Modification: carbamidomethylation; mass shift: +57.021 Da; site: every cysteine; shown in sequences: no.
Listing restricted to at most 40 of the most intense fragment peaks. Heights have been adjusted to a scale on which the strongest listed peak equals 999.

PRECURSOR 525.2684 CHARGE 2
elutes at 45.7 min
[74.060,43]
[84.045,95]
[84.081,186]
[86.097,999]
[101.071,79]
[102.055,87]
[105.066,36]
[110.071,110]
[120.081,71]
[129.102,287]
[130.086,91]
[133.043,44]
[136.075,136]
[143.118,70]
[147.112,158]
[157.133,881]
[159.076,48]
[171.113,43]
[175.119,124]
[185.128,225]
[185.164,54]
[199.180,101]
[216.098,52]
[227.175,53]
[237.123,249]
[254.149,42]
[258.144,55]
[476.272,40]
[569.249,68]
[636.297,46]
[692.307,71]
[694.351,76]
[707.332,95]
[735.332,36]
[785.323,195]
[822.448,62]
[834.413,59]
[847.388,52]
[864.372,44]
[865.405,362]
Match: AIGTACTLDK
Confidence: firm, 99%
Modified residues: only the fixed ones | Monoisotopic mass: 1048.5223 Da | Bonds covered: 5 of 9 | From protein: C2 domain-containing protein 5 (C2cd5, Q7TPS5) | Protein positions: 238-247 | Taxon: Mus musculus | Precursor neutral mass: 1048.522 Da
Ion assignments:
147.112: y1
476.272: y4
636.297: y5
707.332: y6
865.405: y8
185.128: b2
129.102: y1-18
130.086: y1-17
847.388: y8-18
157.133: a2
143.118: int IG-28
159.076: int GT
171.113: int IG
74.060: imm T
84.081: imm K-17
86.097: imm L/I
133.043: imm C(cam)

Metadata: Taxon: Mus musculus. Cleavage enzyme: trypsin. Instrument used: Q Exactive Plus.